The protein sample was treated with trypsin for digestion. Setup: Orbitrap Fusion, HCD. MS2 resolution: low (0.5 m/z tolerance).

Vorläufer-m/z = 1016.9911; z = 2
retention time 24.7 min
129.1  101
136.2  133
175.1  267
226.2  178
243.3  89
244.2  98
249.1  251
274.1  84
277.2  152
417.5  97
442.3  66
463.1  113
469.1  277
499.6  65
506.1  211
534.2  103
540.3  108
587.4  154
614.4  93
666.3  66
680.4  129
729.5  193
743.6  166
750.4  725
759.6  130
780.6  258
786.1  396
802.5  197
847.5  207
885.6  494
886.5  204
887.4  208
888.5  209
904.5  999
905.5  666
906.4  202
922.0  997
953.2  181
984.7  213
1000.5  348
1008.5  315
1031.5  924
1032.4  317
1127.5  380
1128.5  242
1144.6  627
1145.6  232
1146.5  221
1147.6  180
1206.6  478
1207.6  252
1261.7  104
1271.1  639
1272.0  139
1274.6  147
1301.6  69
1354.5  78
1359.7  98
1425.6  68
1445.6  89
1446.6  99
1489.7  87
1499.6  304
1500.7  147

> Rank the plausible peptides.
YLADAPQQDPEGNKTMVR (99%)

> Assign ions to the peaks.
ion	m/z
y1 +R	175.1
y2 +V	274.1
y4 +TM	506.1
y9	1031.5
y10 +D	1146.5
y11 +Q	1274.6
y13 +PQ	1499.6
y13^2	750.4
y14^2 +A	786.1
b2 +YL	277.2
b4 +AD	463.1
b5 +A	534.2
b8 +PQQ	887.4
a2	249.1
y9 13C	1032.4
y10 13C	1147.6
y13 13C	1500.7